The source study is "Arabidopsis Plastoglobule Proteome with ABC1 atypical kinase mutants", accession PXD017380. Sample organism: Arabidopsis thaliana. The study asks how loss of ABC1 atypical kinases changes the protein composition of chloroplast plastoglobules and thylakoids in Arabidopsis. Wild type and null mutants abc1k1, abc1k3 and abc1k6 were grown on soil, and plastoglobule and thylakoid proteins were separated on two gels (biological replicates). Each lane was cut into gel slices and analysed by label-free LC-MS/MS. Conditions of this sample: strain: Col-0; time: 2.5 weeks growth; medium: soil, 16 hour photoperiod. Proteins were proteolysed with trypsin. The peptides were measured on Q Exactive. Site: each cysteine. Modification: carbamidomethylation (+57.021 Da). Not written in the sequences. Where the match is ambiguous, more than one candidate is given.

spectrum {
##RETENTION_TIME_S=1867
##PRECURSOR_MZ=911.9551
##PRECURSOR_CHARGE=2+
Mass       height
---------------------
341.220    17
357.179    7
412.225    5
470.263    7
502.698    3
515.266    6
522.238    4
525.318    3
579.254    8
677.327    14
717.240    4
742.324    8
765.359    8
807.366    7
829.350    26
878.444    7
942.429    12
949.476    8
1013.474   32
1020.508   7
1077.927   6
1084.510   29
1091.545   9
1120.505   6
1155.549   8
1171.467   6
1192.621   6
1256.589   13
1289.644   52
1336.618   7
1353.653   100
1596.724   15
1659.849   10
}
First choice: IINEPTAAALSYGM(ox)NNK
Confidence in the match: 99%
Not ruled out: -
Modified residues: oxidation on M14; Theoretical neutral mass: 1821.8931 Da; Precursor error: +1.4 ppm; Share of listed intensity explained: 83%; Bonds covered: 12 of 16
Labelled peaks: 522.238 y_4; 579.254 y_5; 742.324 y_6; 829.350 y_7; 942.429 y_8; 1013.474 y_9; 1084.510 y_10; 1155.549 y_11; 1256.589 y_12; 1353.653 y_13; 677.327 y_13(2+); 1596.724 y_15; 341.220 b_3; 470.263 b_4; 949.476 y_9-CH4SO; 1020.508 y_10-CH4SO; 1091.545 y_11-CH4SO; 1289.644 y_13-CH4SO; 1336.618 y_13-NH3; 357.179 INE internal